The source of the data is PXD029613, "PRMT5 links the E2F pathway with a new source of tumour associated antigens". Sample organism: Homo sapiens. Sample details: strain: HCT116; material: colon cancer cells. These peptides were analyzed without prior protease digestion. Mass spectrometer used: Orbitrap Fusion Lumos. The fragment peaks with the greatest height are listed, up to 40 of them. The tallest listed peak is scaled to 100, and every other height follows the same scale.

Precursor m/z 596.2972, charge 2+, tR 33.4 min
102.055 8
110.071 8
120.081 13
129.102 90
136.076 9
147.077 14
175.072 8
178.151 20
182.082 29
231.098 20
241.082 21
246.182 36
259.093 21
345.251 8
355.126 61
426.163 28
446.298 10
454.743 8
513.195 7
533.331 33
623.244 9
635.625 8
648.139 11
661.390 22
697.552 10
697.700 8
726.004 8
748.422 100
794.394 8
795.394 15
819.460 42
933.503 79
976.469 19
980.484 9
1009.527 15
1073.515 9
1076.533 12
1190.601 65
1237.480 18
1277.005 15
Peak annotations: 246.18 is y2, 345.25 is y3, 446.30 is y4, 533.33 is y5, 661.39 is y6, 748.42 is y7, 819.46 is y8, 933.50 is y9, 259.09 is b2, 241.08 is b2-H2O, 355.13 is b3-H2O, 426.16 is b4-H2O, 513.20 is b5-H2O, 102.06 is a1, 231.10 is a2
Candidates, best first:
1) EENASQSTVKV: high, 99%
Mods: none; Chemical formula: C48H82N14O21; Error: +1.6 ppm; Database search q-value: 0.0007; Protein match: Interleukin enhancer-binding factor 2 (ILF2, Q12905); Residues: 212-222; Measured neutral mass: 1190.580 Da; Order not fixed by the main ion series: K10-V11